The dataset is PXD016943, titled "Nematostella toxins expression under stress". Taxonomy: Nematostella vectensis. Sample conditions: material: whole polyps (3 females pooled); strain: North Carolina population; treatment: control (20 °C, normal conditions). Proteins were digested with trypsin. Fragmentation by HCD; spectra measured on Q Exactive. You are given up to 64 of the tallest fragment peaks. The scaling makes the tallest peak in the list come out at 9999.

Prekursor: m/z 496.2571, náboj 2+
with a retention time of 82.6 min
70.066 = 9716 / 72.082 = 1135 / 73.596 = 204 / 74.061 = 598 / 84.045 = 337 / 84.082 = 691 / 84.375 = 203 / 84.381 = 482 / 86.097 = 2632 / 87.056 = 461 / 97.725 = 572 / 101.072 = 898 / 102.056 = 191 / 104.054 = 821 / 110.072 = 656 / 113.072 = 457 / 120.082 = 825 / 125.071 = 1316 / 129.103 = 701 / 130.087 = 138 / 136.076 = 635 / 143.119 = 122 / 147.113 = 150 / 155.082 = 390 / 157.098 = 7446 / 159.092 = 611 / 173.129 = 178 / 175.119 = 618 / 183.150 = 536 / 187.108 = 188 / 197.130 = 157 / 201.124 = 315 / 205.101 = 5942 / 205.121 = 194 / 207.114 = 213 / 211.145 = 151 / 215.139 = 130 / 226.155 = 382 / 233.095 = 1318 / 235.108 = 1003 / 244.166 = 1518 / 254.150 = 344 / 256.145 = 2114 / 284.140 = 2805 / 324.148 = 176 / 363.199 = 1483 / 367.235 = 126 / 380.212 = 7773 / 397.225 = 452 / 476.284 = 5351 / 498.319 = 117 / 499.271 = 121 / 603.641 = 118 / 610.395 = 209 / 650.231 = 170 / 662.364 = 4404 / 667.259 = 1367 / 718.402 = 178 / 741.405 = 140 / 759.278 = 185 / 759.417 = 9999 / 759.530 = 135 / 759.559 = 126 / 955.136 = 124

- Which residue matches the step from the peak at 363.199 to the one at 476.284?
  They sit 113.085 apart, and that matches leucine or isoleucine (L/I) (residue mass 113.084).

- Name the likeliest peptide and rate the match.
  1. TMPWLTSR [0.99]

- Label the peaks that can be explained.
  - y6+, 759.417
- immonium P, 70.066
- y6++, 380.212
- a2+, 205.101
- y4+, 476.284
- y5+, 662.364
- int(PW), 284.140
- immonium L/I, 86.097
- int(PW-CO), 256.145
- y3+, 363.199
- b2+, 233.095
- immonium M, 104.054
- y1+, 175.119
- immonium W, 159.092
- a1+, 74.061
- int(PWL), 397.225
- int(LT-H2O), 197.130
- y6-H2O+, 741.405
- int(LT), 215.139

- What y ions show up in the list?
  y1, y3, y4, y5 and y6.